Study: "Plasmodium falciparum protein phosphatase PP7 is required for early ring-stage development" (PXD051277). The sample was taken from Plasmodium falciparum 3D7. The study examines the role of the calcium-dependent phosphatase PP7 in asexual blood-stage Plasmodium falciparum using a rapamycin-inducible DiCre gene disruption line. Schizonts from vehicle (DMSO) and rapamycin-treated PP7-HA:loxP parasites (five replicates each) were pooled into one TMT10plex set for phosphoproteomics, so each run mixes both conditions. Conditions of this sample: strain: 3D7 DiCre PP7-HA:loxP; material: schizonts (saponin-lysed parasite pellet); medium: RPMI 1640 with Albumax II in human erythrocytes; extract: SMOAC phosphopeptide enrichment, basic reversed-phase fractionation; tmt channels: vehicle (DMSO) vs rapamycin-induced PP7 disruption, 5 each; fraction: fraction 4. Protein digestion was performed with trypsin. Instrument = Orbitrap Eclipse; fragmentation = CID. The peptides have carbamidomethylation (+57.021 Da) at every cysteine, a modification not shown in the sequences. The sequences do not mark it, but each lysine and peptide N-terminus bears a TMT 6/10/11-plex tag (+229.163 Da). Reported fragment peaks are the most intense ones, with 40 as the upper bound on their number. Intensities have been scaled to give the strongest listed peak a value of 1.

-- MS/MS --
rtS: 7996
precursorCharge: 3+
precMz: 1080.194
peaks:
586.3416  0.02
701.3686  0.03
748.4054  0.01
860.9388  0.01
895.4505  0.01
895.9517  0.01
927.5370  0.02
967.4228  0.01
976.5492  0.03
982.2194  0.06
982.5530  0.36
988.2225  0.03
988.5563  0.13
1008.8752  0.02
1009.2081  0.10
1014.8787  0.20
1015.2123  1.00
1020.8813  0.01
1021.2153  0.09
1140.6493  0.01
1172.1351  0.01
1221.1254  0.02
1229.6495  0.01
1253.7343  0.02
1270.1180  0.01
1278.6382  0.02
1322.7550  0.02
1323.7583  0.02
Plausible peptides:
- IAGDDLLNVLS(+79.97)S(+79.97)HES(+79.97)LKENEK (confidence 90%)
Modified residues: phosphorylation on S11, phosphorylation on S12 and phosphorylation on S15 | Chemical formula: C122[13C]12H226N30[15N]3O52P3 | Bond coverage: 6 of 20 | Protein: BSD domain-containing protein (PF3D7_0323600, O97305) | Protein positions: 176-196 | Organism: Plasmodium falciparum | Order not fixed by the main ion series: I1-D4, N8-V9, S11-K17, E18-K21
Peaks accounted for:
701.3686  b5
1253.7343  b10
586.3416  b4
1323.7583  b11-H3PO4 isotope
927.5370  b7
1322.7550  b11-H3PO4
1140.6493  b9
860.9388  y10-H3PO4^2+
748.4054  y4